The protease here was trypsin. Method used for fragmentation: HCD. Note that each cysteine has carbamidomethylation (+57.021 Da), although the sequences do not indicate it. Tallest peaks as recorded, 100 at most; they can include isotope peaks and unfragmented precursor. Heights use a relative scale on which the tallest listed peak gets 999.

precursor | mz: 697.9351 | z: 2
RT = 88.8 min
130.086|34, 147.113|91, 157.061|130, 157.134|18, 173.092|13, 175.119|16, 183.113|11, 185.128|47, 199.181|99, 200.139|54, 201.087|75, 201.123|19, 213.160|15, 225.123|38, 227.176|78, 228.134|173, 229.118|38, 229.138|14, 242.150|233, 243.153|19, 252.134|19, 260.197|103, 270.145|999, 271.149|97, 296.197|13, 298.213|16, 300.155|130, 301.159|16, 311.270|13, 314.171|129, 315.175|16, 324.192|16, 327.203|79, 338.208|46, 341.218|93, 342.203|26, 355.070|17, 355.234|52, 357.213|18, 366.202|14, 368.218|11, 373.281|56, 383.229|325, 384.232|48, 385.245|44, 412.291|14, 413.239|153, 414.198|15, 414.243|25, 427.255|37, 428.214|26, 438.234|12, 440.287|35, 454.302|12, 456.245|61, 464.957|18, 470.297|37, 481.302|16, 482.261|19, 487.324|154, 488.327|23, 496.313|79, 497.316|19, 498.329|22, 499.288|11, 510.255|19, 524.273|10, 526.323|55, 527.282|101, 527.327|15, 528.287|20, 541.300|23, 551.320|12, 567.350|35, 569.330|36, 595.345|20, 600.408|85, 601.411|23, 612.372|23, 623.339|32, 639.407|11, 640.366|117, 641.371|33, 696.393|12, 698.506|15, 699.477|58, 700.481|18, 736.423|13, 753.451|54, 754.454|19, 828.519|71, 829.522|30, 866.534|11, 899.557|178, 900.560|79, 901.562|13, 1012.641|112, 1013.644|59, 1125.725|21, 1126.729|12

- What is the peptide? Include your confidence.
  (+42.01)-NLLLAEVINIIK
Estimated confidence: very high, 99%

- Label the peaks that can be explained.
  - y1-NH3, 130.09
- y1, 147.11
- b1, 157.06
- LA-CO internal, 157.13
- AE-CO internal, 173.09
- LA internal, 185.13
- LL-CO internal, 199.18
- IN-CO internal, 200.14
- AE internal, 201.09
- EV-CO internal, 201.12
- VI internal, 213.16
- LL internal, 227.18
- IN internal, 228.13
- EV internal, 229.12
- IN internal 13C, 229.14
- a2, 242.15
- a2 13C, 243.15
- b2-H2O, 252.13
- y2, 260.20
- b2, 270.15
- b2 13C, 271.15
- LLA internal, 298.21
- AEV internal, 300.16
- AEV internal 13C, 301.16
- LAE internal, 314.17
- LAE internal 13C, 315.18
- EVI-H2O internal, 324.19
- VIN internal, 327.20
- INI internal, 341.22
- EVI internal, 342.20
- a3, 355.23
- b3-NH3, 366.20
- y3, 373.28
- b3, 383.23
- b3 13C, 384.23
- LAEV internal, 413.24
- LAEV internal 13C, 414.24
- LLAE internal, 427.26
- VINI internal, 440.29
- INII internal, 454.30
- EVIN internal, 456.25
- y4-NH3, 470.30
- y4, 487.32
- y4 13C, 488.33
- b4, 496.31
- b4 13C, 497.32
- b5, 567.35
- y5, 600.41
- y5 13C, 601.41
- y7, 828.52
- y7 13C, 829.52
- y8, 899.56
- y8 13C, 900.56
- y8 13C2, 901.56
- y9, 1012.64
- y9 13C, 1013.64
- y10, 1125.73
- y10 13C, 1126.73